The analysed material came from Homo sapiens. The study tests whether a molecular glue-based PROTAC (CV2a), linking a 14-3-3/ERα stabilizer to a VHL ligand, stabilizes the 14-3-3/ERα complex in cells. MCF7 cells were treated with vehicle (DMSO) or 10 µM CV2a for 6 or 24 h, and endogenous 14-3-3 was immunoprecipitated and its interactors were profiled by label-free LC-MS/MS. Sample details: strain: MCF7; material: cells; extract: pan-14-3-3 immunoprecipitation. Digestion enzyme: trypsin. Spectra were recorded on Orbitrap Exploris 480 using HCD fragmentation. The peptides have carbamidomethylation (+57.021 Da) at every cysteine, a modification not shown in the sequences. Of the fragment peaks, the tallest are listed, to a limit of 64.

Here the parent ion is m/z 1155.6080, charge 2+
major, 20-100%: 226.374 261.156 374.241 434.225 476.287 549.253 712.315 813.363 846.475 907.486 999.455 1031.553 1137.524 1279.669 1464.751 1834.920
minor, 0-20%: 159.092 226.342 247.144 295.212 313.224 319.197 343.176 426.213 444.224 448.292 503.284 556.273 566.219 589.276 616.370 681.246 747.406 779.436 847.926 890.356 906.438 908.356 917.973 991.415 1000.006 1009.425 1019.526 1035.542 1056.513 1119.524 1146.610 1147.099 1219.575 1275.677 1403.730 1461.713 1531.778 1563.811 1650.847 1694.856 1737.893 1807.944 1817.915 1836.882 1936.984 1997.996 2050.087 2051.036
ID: KALYPSSVGQPFQGAYLEINK 99%
PTMs: none
Molecular formula: C107H164N26O31
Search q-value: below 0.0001
Source protein: Unconventional myosin-Ib (MYO1B, O43795)
Residues: 952-972
Organism: Homo sapiens
Peaks accounted for:
261.156  y(2)
295.212  b(3)-H2O
313.224  b(3)
374.241  y(3)
448.292  a(4)
476.287  b(4)
503.284  y(4)
556.273  PSSVGQ internal
616.370  y(5)
747.406  b(7)
779.436  y(6)
846.475  b(8)
847.926  b(16)++
907.486  y(8)
917.973  y(17)++
1031.553  b(10)
1035.542  y(9)
1146.610  p-H2O++
1147.099  p-NH3++
1275.677  b(12)
1279.669  y(11)
1403.730  b(13)
1464.751  y(13)
1531.778  b(15)
1563.811  y(14)
1650.847  y(15)
1694.856  b(16)
1737.893  y(16)
1807.944  b(17)
1817.915  y(17)-NH3
1834.920  y(17)
1936.984  b(18)
1997.996  y(18)
2050.087  b(19)